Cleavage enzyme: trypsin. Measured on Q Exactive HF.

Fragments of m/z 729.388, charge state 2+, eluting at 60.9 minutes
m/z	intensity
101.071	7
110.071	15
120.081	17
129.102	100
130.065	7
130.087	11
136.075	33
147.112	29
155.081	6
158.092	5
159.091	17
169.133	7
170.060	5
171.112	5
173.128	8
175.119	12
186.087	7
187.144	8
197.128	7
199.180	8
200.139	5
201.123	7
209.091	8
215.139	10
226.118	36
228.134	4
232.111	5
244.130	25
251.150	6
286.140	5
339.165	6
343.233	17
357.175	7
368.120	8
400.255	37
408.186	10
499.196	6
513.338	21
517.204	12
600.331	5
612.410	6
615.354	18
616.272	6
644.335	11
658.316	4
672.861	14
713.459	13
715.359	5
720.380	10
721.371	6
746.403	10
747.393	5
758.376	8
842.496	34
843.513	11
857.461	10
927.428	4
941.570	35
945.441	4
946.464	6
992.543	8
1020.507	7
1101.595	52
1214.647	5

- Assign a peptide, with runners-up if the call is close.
  [+42.0106]-ADKC[+57.0215]VETVLGPVK
Estimated probability: 0.99

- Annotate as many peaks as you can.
  * 129.102 = y1-H2O
* 130.087 = y1-NH3
* 147.112 = y1
* 155.081 = int GP
* 169.133 = int PV-CO
* 171.112 = int LG
* 173.128 = int TV-CO
* 197.128 = int PV
* 201.123 = int TV
* 244.130 = int DK
* 339.165 = b3-H2O
* 343.233 = y3
* 357.175 = b3
* 400.255 = y4
* 499.196 = b4-H2O
* 513.338 = y5
* 517.204 = b4
* 612.410 = y6
* 615.354 = y11²⁺
* 616.272 = b5
* 672.861 = y12²⁺
* 713.459 = y7
* 720.380 = precursor-H2O²⁺
* 842.496 = y8
* 927.428 = b8-H2O
* 941.570 = y9
* 945.441 = b8
* 1101.595 = y10

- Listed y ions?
  y1, y3, y4, y5, y6, y7, y8, y9, y10, y11 and y12.

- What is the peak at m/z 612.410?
  The peak at m/z 612.410 is assigned to y6, which represents the last 6 residues (VLGPVK), charge 1+.

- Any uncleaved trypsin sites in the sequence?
  1, located after K3.